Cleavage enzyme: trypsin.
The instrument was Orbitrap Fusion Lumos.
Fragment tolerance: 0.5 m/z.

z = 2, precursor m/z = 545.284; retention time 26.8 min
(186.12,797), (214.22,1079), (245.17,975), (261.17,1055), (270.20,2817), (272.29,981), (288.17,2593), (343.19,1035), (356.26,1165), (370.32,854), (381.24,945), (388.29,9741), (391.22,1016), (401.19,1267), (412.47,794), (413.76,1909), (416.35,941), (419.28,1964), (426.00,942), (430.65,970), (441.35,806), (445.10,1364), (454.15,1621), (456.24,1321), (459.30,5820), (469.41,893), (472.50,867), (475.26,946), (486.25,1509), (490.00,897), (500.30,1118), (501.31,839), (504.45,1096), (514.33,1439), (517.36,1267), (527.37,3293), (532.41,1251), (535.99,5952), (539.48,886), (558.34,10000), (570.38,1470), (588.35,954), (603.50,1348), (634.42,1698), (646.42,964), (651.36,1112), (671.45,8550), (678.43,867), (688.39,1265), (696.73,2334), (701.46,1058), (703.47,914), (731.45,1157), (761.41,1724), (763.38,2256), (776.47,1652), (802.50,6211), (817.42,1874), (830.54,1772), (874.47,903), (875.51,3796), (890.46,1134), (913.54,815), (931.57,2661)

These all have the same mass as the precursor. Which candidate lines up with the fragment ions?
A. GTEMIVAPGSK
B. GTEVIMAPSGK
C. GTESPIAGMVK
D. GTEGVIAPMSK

Candidate A: GTEMIVAPGSK. The counts of b and y ions that match are 9 for A, 7 for B, 4 for C and 4 for D.

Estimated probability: 99%
Marked peaks: 270.20 (b3-H2O+), 288.17 (b3+), 388.29 (y4+), 391.22 (a4+), 401.19 (b4-H2O+), 419.28 (b4+), 459.30 (y5+), 514.33 (b5-H2O+), 535.99 (p-H2O++), 558.34 (y6+), 671.45 (y7+), 802.50 (y8+), 913.54 (y9-H2O+), 931.57 (y9+)